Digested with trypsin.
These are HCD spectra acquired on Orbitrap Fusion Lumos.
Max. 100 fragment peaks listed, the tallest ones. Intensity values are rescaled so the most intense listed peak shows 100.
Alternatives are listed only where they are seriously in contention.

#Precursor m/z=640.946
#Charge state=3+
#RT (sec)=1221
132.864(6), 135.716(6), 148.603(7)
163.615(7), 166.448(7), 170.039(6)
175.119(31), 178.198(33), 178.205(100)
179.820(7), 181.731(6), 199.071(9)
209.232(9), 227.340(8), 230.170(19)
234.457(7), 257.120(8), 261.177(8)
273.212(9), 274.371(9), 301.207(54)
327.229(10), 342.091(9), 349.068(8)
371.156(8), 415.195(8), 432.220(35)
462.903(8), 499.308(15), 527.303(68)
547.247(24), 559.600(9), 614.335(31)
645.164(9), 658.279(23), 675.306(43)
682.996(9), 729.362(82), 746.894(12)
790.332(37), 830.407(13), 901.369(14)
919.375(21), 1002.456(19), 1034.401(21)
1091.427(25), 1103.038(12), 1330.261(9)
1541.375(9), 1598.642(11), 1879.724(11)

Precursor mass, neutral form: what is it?
Computed: 1919.816 Da. Method: (m/z − 1.00728) × 3.

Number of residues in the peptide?
Peptide length = 15 residues.

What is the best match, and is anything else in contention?
(tmt)-APESDTGDEDQDQER 99%

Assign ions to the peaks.
729.362 = b5+ | 527.303 = b3+ | 301.207 = b1+ | 675.306 = y5+ | 790.332 = y6+ | 432.220 = y3+ | 175.119 = y1+ | 614.335 = b4+ | 1091.427 = y9+ | 547.247 = y4+ | 658.279 = y5-NH3+ | 919.375 = y7+ | 1034.401 = y8+ | 230.170 = whole tag | 1002.456 = b8+ | 499.308 = a3+ | 901.369 = y7-H2O+ | 830.407 = b6+ | 273.212 = a1+ | 415.195 = y3-NH3+